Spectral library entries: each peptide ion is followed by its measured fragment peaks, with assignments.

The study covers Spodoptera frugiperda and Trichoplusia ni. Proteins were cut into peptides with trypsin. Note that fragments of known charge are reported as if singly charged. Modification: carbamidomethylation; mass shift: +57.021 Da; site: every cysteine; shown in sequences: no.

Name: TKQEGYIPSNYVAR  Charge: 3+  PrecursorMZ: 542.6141
-----
129.102, 37
136.076, 116 (Y immonium)
147.112, 22
172.585, 20
175.119, 107 (y1+)
178.238, 40
179.611, 19 (b3++)
183.113, 31
200.140, 20
207.204, 27
230.128, 25
258.124, 27
314.178, 23
340.172, 38
341.221, 40
345.225, 29 (y3+)
353.064, 24
378.206, 43
397.510, 24
405.217, 25
414.222, 27
467.242, 26
490.266, 33
547.305, 26
557.295, 30
591.299, 29
618.340, 112
622.331, 143 (y5+)
669.406, 46
674.348, 24
679.342, 26 (a6+)
689.327, 89 (b6-H2O+)
707.339, 309 (b6+)
709.362, 272 (y6+)
712.361, 26
755.398, 96
788.401, 34 (y7-H2O+)
789.391, 26 (y7-NH3+)
806.418, 999 (y7+)
808.409, 29
820.424, 117 (b7+)
821.067, 25
826.442, 83
974.424, 23
1084.554, 305
-----
Match probability: 99%